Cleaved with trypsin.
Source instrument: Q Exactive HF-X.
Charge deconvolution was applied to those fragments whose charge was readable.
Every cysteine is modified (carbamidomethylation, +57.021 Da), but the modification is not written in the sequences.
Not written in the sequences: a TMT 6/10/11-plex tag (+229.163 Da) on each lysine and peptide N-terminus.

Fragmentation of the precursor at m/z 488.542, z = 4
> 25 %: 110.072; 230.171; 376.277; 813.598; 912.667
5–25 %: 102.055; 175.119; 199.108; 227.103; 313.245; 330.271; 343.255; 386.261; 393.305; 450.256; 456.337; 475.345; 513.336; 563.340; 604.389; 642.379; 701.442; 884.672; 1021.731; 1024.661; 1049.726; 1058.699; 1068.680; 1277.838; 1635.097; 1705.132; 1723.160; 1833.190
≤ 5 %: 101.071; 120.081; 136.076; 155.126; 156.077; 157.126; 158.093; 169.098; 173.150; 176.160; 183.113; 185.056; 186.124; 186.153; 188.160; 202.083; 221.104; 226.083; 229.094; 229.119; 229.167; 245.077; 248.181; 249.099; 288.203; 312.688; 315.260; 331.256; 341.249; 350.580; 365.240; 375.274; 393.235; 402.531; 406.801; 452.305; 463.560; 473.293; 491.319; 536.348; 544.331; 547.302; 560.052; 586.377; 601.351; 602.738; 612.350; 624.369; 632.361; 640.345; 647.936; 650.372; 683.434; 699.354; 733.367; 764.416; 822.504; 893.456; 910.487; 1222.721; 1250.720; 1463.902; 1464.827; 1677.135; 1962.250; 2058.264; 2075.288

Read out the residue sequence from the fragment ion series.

The neutral mass of the precursor (m/z 488.542, 4+) is 1950.139 Da.

y ladder as read from the C-terminus, with water plus a proton (19.018) as the base:
y1 376.277: +357.259 = K(+229.16)
y2 475.345: +99.068 = V
y3 604.389: +129.044 = E
y4 701.442: +97.053 = P
y5 1058.699: +357.257 = K(+229.16)
Last y -> MH+ (whole peptide): 892.45 = unidentified residues

From a start of one proton (1.007), the b ions read from the N-terminal end:
b1 393.235: +392.228 = Y with the terminal +229.16
b2 450.256: +57.021 = G
b3 563.340: +113.084 = L/I
b4 650.372: +87.032 = S
b5 764.416: +114.044 = N
b6 893.456: +129.040 = E
b7 1250.720: +357.264 = K(+229.16)

Match: YGISNEKPEVK, calculated mass 1950.139 Da. Caveat: nothing in these steps tells L from I.

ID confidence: 0.99
Fragment matches:
imm. E	102.055
imm. Y	136.076
tag ion	230.171
a1+	365.240
y1+	376.277
b1+	393.235
b2+	450.256
y2+	475.345
b3+	563.340
y3-H2O+	586.377
internal-NEK	601.351
y3+	604.389
b4-H2O+	632.361
b4+	650.372
y4-H2O+	683.434
y4+	701.442
b5+	764.416
b6+	893.456
y5+	1058.699
a7+	1222.721
b7+	1250.720